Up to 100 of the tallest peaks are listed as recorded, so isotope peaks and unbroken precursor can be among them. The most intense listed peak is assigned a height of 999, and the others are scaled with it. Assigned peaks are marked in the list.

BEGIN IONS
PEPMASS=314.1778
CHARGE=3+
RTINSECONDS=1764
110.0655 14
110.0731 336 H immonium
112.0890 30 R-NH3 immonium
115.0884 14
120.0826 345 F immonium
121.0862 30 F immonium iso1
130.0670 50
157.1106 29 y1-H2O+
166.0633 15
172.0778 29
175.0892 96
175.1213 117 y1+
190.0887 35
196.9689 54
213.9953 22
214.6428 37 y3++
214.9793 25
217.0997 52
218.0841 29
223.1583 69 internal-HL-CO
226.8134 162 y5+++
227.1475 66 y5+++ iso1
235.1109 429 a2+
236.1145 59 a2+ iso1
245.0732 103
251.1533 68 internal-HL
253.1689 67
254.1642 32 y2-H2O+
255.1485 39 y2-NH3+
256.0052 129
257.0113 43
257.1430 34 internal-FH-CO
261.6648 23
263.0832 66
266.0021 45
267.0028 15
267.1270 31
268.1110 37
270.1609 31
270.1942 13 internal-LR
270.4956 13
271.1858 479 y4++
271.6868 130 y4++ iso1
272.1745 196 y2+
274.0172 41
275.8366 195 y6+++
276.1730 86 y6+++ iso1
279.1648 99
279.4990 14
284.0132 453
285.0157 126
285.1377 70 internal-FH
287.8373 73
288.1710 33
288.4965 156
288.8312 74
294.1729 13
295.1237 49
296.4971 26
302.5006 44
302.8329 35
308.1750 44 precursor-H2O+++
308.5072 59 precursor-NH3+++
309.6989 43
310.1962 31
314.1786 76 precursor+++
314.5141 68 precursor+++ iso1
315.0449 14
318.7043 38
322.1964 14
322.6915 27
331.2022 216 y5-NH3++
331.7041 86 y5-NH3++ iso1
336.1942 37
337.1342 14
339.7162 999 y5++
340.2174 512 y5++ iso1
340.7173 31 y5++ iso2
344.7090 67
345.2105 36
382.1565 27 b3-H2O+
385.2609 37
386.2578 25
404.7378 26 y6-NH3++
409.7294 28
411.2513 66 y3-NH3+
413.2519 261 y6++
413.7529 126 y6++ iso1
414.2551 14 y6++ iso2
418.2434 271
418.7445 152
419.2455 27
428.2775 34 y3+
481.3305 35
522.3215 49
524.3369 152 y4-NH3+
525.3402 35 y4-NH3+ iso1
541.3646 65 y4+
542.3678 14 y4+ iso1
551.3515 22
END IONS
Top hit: N[Deamidated]FHLRPR
Estimated probability: 0.99
Close rivals: none in contention
PTMs: deamidation on N1 | Calculated mass: 939.5039 Da | Precursor mass error: +8.2 ppm | Backbone bonds with an ion: 6 of 6 | Taxon: Homo sapiens | Order taken from the database: none

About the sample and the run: The sample material stems from Homo sapiens. Protease used: trypsin. Fragmentation = HCD.